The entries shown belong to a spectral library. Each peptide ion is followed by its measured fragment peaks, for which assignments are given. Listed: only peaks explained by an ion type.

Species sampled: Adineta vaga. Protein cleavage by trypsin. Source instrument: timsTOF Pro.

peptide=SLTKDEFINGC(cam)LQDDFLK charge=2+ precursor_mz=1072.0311
407.269|29 [y3]
520.241|26 [KDEF internal]
545.294|39 [b5]
637.321|49 [y5]
674.338|100 [b6]
821.411|36 [b7]
860.373|24 [b15-NH3++]
921.440|22 [y15++]
934.485|31 [b8]
971.963|50 [y16++]
972.469|88 [y16++ 13C]
1019.516|93 [y17-H2O++]
1048.535|27 [b9]
1063.510|21 [parent-NH3++]
1209.566|84 [y10]
Match confidence: 99%

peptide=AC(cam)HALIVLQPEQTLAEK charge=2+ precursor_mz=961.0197
347.199|8 [y3]
412.176|10 [a4]
440.170|37 [b4]
553.258|70 [b5]
561.327|10 [y5]
638.347|8 [a6]
666.342|88 [b6]
765.413|57 [b7]
878.492|24 [b8]
915.478|100 [y8]
1006.556|40 [b9]
1026.519|12 [y9-NH3]
1043.537|51 [y9]
1156.620|47 [y10]
1255.702|14 [y11]
Match confidence: 99%

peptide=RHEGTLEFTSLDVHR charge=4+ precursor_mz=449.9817
282.140|8 [b5-H2O++]
312.177|14 [y2]
394.222|10 [y3-NH3]
411.249|29 [y3]
412.207|10 [b7++]
423.209|13 [b3]
509.249|11 [y4-NH3]
526.276|100 [y4]
553.285|20 [a5]
563.271|20 [b5-H2O]
581.278|57 [b5]
639.359|46 [y5]
650.337|9 [y11-H2O++]
666.373|32 [a6]
694.366|18 [b6]
726.391|69 [y6]
795.413|10 [a7]
805.392|7 [b7-H2O]
806.380|11 [b7-NH3]
823.409|59 [b7]
827.436|21 [y7]
Match confidence: 99%